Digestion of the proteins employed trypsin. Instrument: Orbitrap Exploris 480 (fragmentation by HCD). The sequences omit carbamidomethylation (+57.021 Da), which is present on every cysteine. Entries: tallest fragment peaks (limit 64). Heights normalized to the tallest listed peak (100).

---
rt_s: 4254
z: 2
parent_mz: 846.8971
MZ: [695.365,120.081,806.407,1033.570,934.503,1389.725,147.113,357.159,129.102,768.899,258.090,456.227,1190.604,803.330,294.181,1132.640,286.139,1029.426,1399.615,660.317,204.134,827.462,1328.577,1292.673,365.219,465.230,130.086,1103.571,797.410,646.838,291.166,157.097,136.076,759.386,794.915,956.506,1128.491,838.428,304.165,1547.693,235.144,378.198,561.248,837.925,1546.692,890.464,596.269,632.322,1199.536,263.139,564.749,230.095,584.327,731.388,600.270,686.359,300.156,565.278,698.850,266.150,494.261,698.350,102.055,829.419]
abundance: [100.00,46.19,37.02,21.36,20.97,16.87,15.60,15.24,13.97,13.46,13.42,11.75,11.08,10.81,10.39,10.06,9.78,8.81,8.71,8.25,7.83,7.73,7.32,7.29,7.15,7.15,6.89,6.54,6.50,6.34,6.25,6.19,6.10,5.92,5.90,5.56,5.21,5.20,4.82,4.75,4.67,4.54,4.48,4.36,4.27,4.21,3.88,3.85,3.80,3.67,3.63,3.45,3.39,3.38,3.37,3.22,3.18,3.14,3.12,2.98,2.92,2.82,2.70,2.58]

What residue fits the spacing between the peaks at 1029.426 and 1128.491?
A difference of 99.065 is observed; it matches valine (V), residue mass 99.068.

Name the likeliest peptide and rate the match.
[Gln->pyro-Glu]-QADREGYPEVAEAFK
Probability: 0.99

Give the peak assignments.
147.113,y1
294.181,y2
365.219,y3
494.261,y4
890.464,y8
698.350,y12(2+)
803.330,b7
1029.426,b9
1128.491,b10
564.749,b10(2+)
1199.536,b11
600.270,b11(2+)
1328.577,b12
1399.615,b13
1546.692,b14
129.102,y1-H2O
130.086,y1-NH3
300.156,internal EVA
102.055,imm. E
120.081,imm. F
136.076,imm. Y
698.850,y12(2+)+i
1547.693,b14+i
Apparently also in the isolation window: VGFPCVVKPLMSSSGK (2+, m/z 846.95): b2 157.097, y2 204.134, y3 291.166, b3 304.165, y4 378.198, y5 465.230, b5 561.248, y6 596.269, b6 660.317, b7 759.386, y8 806.407, y9 934.503, y10 1033.570, y11 1132.640, y12 1292.673, y13 1389.725